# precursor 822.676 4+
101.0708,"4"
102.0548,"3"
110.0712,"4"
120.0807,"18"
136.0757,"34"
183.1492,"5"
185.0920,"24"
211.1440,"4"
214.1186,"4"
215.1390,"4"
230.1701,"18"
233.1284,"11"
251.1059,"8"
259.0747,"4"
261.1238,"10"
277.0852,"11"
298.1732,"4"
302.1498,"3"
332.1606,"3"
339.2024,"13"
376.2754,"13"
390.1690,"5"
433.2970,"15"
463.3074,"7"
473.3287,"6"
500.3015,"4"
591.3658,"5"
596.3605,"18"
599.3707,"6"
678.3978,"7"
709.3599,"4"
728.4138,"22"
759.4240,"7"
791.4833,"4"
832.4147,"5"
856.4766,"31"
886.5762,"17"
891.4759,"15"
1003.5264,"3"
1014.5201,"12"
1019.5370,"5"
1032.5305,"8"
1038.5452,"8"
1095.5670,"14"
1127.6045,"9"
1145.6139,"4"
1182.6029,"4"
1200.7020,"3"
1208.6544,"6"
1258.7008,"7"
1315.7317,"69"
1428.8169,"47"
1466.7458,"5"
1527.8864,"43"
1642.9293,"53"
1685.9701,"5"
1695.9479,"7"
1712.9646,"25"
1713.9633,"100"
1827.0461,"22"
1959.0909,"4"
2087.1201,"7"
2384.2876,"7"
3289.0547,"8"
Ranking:
- [TMT6plex]-VGNVEYFGLGNSPGFPLQYYPYYGK[TMT6plex], 99%
Modifications: a TMT 6/10/11-plex tag on the N-terminus and a TMT 6/10/11-plex tag on K25
Formula: C153[13C]8H225N31[15N]2O41
Monoisotopic mass: 3286.6745 Da
Explained intensity: 31%
Cleavages seen: 15 of 24
Protein match: Sodium/potassium-transporting ATPase subunit beta-1 (ATP1B1, P05026)
Species: Homo sapiens
Observed mass: 3286.675 Da
Residues whose order the peaks leave open: V1-N3, G10-S12, P13-Q18
Annotated peaks:
- 136.0757: imm(Y)
- 856.4766: y5+
- 728.4138: b5+
- 120.0807: imm(F)
- 230.1701: tag ion
- 596.3605: y3+
- 891.4759: b6+
- 433.2970: y2+
- 1095.5670: b8+
- 376.2754: y1+
- 339.2024: internal PLQ
- 1038.5452: b7+
- 759.4240: y4+
- 599.3707: b4+
- 1208.6544: b9+
- 1019.5370: y6+
- 1466.7458: b12+
- 500.3015: b3+
- 1182.6029: y7+
- 101.0708: imm(Q)
- 302.1498: internal PGF
- 102.0548: imm(E)

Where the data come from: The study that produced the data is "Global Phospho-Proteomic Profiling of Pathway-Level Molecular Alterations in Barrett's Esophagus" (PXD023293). Source organism: Homo sapiens. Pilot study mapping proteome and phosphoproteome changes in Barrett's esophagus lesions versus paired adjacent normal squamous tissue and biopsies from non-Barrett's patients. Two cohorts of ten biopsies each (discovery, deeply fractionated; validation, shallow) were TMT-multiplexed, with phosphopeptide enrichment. Sample conditions: material: esophageal biopsy; multiplexed: Barrett's esophagus, paired adjacent normal and non-Barrett's control biopsies. Enzymatic digestion was performed using trypsin. Instrument | Q Exactive HF-X. These are deconvoluted peaks, so an ion of higher charge, the precursor included, can appear at its 1+ m/z.